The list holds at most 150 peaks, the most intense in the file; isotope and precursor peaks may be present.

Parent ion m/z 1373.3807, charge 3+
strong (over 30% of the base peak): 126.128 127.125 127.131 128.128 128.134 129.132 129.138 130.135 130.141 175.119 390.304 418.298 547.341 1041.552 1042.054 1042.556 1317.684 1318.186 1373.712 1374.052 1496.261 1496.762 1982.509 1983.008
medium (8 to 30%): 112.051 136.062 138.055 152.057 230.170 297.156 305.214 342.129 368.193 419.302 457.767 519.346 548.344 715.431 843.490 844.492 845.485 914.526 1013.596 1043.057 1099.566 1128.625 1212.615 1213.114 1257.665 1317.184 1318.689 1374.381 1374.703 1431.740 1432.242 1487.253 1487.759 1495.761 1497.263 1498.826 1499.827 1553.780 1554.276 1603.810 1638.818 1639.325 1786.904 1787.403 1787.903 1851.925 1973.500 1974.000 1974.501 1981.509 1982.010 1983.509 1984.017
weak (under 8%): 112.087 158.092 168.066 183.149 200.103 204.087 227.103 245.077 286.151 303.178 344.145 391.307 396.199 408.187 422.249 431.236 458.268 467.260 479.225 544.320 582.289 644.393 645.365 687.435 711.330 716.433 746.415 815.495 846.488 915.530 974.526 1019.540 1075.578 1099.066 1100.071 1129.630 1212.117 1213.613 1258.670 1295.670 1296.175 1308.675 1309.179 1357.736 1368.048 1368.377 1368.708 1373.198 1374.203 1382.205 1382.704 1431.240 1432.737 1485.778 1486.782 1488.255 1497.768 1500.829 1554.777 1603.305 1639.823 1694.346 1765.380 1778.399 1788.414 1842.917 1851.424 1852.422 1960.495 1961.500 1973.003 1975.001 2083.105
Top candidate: [TMTpro]-IEPAQAVDEVEPLPEDYYTRPVNLTEVTTLQQR
Posterior probability: 0.99
Molecular formula: C176[13C]7H290N44[15N]2O61; Calculated monoisotopic mass: 4117.1180 Da; Explained intensity: 74%; Cleavages seen: 23 of 32; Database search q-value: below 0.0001; Stretches of unproven order: V10-E11, P12-L13, P14-E15, Y17-R20, P21-L24
Annotated peaks: {"112.087": "Imm-R-NH3", "126.128": "tag reporter", "127.125": "tag reporter", "127.131": "tag reporter", "128.128": "tag reporter", "128.134": "tag reporter", "129.132": "tag reporter", "129.138": "tag reporter", "130.135": "tag reporter", "130.141": "tag reporter", "158.092": "y1-NH3+", "175.119": "y1+", "200.103": "internal AQ", "227.103": "internal EP", "245.077": "internal DE", "286.151": "y2-NH3+", "297.156": "internal PAQ", "303.178": "y2+", "305.214": "tag ion", "342.129": "internal PED", "344.145": "internal VDE", "368.193": "internal PAQA", "390.304": "a1+", "391.307": "a1+ 13C", "418.298": "b1+", "419.302": "b1+ 13C", "431.236": "y3+", "467.260": "internal PAQAV", "519.346": "a2+", "544.320": "y4+", "547.341": "b2+", "548.344": "b2+ 13C", "582.289": "internal PAQAVD", "644.393": "b3+", "645.365": "y5+", "687.435": "a4+", "715.431": "b4+", "716.433": "b4+ 13C", "746.415": "y6+", "815.495": "a5+", "843.490": "b5+", "844.492": "b5+ 13C", "845.485": "y7+", "846.488": "y7+ 13C", "914.526": "b6+", "915.530": "b6+ 13C", "974.526": "y8+", "1013.596": "b7+", "1041.552": "y17++", "1042.054": "y17++ 13C", "1042.556": "y17++ 13C2", "1043.057": "y17++ 13C3", "1075.578": "y9+", "1099.066": "y18++", "1099.566": "y18++ 13C", "1100.071": "y18++ 13C2", "1128.625": "b8+", "1129.630": "b8+ 13C", "1212.117": "y20++", "1212.615": "y20++ 13C", "1213.114": "y20++ 13C2", "1213.613": "y20++ 13C3", "1257.665": "b9+", "1258.670": "b9+ 13C", "1308.675": "y22-NH3++", "1309.179": "y22-NH3++ 13C", "1317.184": "y22++", "1317.684": "y22++ 13C", "1318.186": "y22++ 13C2", "1318.689": "y22++ 13C3", "1431.240": "y24++", "1485.778": "b11+", "1486.782": "b11+ 13C", "1487.253": "y25-NH3++", "1487.759": "y25-NH3++ 13C", "1488.255": "y25-NH3++ 13C2", "1495.761": "y25++", "1496.261": "y25++ 13C", "1496.762": "y25++ 13C2", "1497.263": "y25++ 13C3", "1498.826": "y13+", "1499.827": "y13+ 13C", "1500.829": "y13+ 13C2"}

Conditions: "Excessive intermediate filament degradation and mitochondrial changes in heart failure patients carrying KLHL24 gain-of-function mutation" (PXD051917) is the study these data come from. Sample species: Homo sapiens. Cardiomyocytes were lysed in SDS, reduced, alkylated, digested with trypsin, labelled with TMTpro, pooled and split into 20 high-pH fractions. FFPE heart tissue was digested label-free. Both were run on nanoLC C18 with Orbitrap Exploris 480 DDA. Peptides were produced with trypsin as the protease. Run on Orbitrap Exploris 480, fragmented with HCD.